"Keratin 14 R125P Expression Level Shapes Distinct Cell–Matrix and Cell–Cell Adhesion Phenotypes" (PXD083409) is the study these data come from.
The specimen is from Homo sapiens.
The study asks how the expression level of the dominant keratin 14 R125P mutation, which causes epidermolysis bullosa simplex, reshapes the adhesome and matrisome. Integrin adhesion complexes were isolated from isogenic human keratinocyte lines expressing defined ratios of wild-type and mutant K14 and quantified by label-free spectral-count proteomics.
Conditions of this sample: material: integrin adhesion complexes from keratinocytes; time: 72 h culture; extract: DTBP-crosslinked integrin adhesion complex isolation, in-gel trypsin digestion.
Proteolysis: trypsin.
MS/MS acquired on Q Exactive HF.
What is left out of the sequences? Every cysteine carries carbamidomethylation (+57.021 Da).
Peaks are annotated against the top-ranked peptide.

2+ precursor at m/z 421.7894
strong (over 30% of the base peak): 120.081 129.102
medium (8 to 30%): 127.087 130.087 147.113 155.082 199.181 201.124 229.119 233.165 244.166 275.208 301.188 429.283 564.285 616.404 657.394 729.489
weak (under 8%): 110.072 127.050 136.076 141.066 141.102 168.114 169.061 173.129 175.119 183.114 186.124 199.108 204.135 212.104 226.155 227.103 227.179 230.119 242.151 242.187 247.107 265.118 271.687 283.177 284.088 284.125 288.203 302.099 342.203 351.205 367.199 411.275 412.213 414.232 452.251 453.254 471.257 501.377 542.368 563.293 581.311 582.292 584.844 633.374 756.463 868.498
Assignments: 129.10: y1-H2O, 130.09: y1-NH3, 147.11: y1, 199.18: a2, 227.18: b2, 275.21: y2, 342.20: b3, 501.38: y4, 616.40: y5, 729.49: y6
Putative peptide: ILDLIKK, 85%
Elemental formula: C40H75N9O10 | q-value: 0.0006 | Precursor neutral mass: 841.564 Da | Order not shown by the fragments: none